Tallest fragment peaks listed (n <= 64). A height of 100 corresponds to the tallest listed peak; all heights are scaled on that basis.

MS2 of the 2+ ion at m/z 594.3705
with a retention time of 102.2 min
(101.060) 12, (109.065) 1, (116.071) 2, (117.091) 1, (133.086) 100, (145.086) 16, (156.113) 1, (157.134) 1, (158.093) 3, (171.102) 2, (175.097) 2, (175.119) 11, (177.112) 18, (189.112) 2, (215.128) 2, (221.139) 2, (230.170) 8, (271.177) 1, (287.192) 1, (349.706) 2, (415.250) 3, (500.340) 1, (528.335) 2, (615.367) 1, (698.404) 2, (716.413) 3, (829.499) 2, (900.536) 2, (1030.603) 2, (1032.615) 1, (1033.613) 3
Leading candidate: [+229.1629]-GQLSTLALR
Probability: 99%
Modified residues: a TMT 6/10/11-plex tag on the N-terminus | Elemental formula: C49[13C]4H95N14[15N]O15 | Calculated mass: 1186.7237 Da | Error: +2.3 ppm | Backbone bonds with an ion: 8 of 8 | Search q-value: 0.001 | Measured neutral mass: 1186.726 Da | Order taken from the database: none
Marked peaks:
mz,ion
175.12,y1
230.17,intact tag
716.41,b5
415.25,b2
158.09,y1-NH3
900.54,b7
698.40,b5-H2O
829.50,b6
528.34,b3
271.18,y2-NH3
615.37,b4
287.19,b1
500.34,a3

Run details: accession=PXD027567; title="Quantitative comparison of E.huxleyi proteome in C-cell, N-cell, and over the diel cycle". The sample comes from Emiliania huxleyi. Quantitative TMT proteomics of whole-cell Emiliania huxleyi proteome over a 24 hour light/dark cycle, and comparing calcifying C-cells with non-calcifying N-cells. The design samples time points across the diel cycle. The protease here was trypsin. The mass spectrometer used was Q Exactive HF, with HCD as the fragmentation method.